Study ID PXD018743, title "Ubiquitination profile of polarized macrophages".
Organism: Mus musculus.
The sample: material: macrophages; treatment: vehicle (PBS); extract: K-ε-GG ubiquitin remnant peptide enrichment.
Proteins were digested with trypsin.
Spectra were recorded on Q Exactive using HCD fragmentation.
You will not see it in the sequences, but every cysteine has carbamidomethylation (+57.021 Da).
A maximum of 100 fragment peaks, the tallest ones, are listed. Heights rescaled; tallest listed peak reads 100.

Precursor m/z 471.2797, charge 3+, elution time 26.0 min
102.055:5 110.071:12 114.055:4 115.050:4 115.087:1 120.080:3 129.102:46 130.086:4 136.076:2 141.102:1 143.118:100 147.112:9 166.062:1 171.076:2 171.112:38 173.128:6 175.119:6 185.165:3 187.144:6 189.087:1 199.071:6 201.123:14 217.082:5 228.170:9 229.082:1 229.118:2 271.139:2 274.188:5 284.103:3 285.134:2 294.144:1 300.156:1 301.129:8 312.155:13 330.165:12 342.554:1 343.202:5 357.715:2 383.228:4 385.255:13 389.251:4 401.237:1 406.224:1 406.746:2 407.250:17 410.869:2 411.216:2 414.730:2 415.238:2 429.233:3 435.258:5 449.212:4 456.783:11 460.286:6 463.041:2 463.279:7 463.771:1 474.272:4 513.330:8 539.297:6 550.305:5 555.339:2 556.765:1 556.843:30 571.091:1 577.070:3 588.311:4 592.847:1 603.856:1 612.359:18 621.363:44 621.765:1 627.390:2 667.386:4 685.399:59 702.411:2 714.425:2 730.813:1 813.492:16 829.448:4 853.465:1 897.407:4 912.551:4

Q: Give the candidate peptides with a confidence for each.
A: AVESLVKPQAK(gg)K
Chance of being right: 99%

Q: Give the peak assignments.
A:
* 143.118 = a2
* 685.399 = y5
* 129.102 = y1-18
* 621.363 = y10^2+
* 171.112 = b2
* 556.843 = y9^2+
* 612.359 = y10-18^2+
* 407.250 = y6^2+
* 813.492 = y6
* 201.123 = int. SL
* 312.155 = int. ESL-18
* 330.165 = int. ESL
* 456.783 = y7^2+
* 147.112 = y1
* 228.170 = int. VK
* 513.330 = y8^2+
* 460.286 = y3
* 199.071 = int. ES-18
* 173.128 = int. SL-28
* 343.202 = y5^2+
* 102.055 = immonium E
* 217.082 = int. ES
* 130.086 = y1-17
* 389.251 = y2
* 429.233 = int. VESL
* 229.118 = int. VE
* 300.156 = b3
* 189.087 = int. ES-28

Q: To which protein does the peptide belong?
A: Sterol regulatory element-binding protein 2 (Srebf2, Q3U1N2), residues 800 to 811.

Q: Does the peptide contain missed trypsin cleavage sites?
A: No missed sites.

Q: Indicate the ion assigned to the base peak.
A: Ion a2 is the peak at m/z 143.118: the first 2 residues (AV), charge 1+, minus CO.

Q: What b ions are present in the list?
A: b2 and b3.